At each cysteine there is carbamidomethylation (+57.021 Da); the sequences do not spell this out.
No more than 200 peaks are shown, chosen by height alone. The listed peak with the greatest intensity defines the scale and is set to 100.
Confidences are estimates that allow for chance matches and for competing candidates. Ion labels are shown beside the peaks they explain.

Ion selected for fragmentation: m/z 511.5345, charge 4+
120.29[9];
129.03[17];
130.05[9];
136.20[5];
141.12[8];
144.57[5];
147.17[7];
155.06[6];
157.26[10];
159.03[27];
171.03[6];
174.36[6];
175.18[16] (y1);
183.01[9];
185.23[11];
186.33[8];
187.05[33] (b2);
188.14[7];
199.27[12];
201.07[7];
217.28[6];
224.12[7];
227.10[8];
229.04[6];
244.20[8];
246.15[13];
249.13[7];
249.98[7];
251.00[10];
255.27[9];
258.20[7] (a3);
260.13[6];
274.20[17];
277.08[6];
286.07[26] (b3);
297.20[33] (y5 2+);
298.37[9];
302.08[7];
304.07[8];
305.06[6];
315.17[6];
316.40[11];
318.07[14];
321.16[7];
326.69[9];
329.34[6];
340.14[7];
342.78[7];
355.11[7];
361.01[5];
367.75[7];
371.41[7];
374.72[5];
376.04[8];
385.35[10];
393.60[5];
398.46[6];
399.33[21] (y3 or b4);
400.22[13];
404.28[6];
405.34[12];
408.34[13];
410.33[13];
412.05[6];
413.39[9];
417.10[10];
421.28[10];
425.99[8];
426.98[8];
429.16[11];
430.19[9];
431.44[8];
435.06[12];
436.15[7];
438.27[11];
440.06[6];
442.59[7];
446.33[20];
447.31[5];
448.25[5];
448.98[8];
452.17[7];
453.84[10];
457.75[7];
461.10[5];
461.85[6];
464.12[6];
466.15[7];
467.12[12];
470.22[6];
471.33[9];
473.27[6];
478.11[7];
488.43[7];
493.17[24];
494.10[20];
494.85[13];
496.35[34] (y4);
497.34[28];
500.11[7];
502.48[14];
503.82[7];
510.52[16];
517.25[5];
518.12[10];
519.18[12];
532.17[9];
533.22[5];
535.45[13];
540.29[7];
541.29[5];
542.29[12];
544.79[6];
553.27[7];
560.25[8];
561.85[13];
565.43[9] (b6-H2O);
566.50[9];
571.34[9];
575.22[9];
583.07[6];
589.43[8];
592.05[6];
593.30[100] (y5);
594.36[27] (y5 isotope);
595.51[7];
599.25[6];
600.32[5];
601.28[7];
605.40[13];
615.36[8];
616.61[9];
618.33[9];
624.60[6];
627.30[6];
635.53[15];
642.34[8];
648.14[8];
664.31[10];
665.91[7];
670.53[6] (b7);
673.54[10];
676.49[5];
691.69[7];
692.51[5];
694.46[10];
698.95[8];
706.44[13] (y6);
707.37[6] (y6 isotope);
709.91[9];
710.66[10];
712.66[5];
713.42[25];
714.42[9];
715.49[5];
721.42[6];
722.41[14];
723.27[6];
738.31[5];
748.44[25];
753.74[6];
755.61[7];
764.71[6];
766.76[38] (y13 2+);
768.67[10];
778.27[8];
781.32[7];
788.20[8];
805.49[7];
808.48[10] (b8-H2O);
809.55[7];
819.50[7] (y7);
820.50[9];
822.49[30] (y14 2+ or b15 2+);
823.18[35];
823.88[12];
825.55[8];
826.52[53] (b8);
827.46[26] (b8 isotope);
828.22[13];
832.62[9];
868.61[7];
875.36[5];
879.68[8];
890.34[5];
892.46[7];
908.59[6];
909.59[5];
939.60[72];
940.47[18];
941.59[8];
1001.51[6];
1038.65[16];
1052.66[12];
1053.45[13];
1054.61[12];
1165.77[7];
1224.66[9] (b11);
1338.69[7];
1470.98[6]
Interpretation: GEVLLASRPWDILPPSHR (near certain)
Modifications: none; Molecular formula: C93H147N27O25; Matched intensity: 23%; Bond coverage: 10 of 17; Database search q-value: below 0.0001; Measured neutral mass: 2042.109 Da

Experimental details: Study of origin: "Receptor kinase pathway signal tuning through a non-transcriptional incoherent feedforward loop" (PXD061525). Organism of origin: Arabidopsis thaliana. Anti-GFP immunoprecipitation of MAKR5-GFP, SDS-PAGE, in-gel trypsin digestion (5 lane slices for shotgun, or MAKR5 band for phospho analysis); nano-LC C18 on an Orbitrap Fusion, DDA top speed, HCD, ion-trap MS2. The sample: treatment: CLE45 peptide; material: roots; dose: 20 nM; time: 3 h treatment; extract: anti-GFP immunoprecipitate, gel lane 15-250 kDa. Digest: trypsin. MS instrument: Orbitrap Fusion. The fragment scans are low resolution (about ±0.5 m/z).